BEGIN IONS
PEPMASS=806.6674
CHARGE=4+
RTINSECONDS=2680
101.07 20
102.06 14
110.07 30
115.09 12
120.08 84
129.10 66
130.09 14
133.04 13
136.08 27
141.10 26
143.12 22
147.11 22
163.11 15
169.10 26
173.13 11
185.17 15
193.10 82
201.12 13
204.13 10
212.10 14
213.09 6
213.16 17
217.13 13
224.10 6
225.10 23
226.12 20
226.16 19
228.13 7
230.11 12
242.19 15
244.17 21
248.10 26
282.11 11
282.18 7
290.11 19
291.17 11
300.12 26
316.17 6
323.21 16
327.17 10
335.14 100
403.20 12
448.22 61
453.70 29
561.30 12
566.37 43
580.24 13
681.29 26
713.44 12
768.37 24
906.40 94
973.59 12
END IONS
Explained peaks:
101.07  immonium Q
102.06  immonium E
120.08  immonium F
129.10  y1-H2O
130.09  y1-NH3
133.04  immonium C(cam)
136.08  immonium Y
147.11  y1
193.10  a1
212.10  int. QT-H2O
226.12  int. PQ
228.13  int. NI
230.11  int. QT
282.11  y5-NH3^2
291.17  y3
316.17  int. PFA
327.17  int. PQT
335.14  b2
448.22  b3
453.70  y8^2
561.30  b4
580.24  y5
681.29  y6
906.40  y8
First choice: (cam)-YNILPEKEKFPFALEVQTLPQTC(cam)EGSK
Estimated confidence: 40%
Also possible: nothing close

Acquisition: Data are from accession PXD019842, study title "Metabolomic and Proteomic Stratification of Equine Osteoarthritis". The specimen is from Equus caballus. Sample details: material: synovial fluid; extract: native (no depletion). Peptides were generated by digestion with trypsin. Spectra from Q Exactive.